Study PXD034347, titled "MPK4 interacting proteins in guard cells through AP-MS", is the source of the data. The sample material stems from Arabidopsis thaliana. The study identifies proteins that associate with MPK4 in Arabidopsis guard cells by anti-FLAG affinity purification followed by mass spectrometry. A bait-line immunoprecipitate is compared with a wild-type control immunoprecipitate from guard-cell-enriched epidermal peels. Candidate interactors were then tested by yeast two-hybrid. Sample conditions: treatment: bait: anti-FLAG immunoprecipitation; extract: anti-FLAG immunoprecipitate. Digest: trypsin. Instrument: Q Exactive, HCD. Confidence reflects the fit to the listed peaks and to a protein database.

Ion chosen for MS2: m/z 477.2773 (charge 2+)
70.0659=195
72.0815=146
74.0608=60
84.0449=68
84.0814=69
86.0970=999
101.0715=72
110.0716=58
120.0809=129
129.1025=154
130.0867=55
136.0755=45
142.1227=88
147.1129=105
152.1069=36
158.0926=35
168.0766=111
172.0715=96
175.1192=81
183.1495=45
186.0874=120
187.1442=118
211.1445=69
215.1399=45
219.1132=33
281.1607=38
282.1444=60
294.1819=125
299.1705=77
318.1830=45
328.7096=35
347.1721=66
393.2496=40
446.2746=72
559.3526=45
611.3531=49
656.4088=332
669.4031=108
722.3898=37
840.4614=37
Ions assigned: 147.1129 [y1 +K], 294.1819 [y2 +F], 393.2496 [y3 +V], 611.3531 [y5 +AF], 840.4614 [y7 +TQ], 215.1399 [b2 +LT], 129.1025 [y1-H2O], 130.0867 [y1-NH3], 722.3898 [y6-NH3], 187.1442 [a2], 219.1132 [int. AF], 318.1830 [int. AFV], 347.1721 [int. QAF], 72.0815 [imm. V], 74.0608 [imm. T], 84.0449 [imm. Q-NH3], 84.0814 [imm. K-NH3], 86.0970 [imm. L/I], 101.0715 [imm. Q], 120.0809 [imm. F]
Candidate: LTQAFVFK
Confidence in the match: 0.99
Not ruled out: none in contention
Modified residues: none | Theoretical neutral mass: 952.5382 Da | Precursor mass error: +1.9 ppm | Intensity explained: 58% | Backbone bonds with an ion: 6 of 7 | Neutral mass: 952.540 Da